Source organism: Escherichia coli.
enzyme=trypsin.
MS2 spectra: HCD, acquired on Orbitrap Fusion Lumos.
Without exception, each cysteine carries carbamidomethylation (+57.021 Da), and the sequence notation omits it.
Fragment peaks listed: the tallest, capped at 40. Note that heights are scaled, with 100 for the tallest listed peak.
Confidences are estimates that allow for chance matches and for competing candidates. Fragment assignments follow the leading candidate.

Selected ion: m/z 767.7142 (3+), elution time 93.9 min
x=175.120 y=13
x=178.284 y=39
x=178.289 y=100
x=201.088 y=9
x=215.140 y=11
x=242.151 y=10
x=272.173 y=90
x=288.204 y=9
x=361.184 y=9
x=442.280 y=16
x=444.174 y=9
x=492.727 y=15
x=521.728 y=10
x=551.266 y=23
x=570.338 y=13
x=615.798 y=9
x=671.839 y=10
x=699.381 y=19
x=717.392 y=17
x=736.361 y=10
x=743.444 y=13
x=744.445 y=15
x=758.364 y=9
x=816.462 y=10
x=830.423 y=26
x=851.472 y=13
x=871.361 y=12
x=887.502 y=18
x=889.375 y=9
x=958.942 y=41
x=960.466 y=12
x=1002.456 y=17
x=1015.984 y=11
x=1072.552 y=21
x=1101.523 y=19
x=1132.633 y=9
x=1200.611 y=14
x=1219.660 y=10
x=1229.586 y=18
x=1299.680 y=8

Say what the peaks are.
y_1 at 175.120 | y_2 at 272.173 | y_4 at 442.280 | y_5 at 570.338 | y_6 at 699.381 | y_7 at 830.423 | y_9 at 1072.552 | y_10 at 1200.611 | y_11 at 1299.680 | b_5 at 444.174 | b_9 at 889.375 | b_10 at 1002.456 | b_11 at 1101.523 | b_12 at 1229.586 | b_9-H2O at 871.361 | internal-QL at 242.151

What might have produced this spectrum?
#1 DPSGSPFNSLVQLEMEQGIPR (confidence 99%)

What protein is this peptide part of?
Glutaminase 2 (glsA2, P0A6W2), residues 92 to 112.

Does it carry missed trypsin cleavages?
There are none.

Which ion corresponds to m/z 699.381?
The peak at m/z 699.381 is assigned to y_6, which represents the last 6 residues (EQGIPR), charge 1+.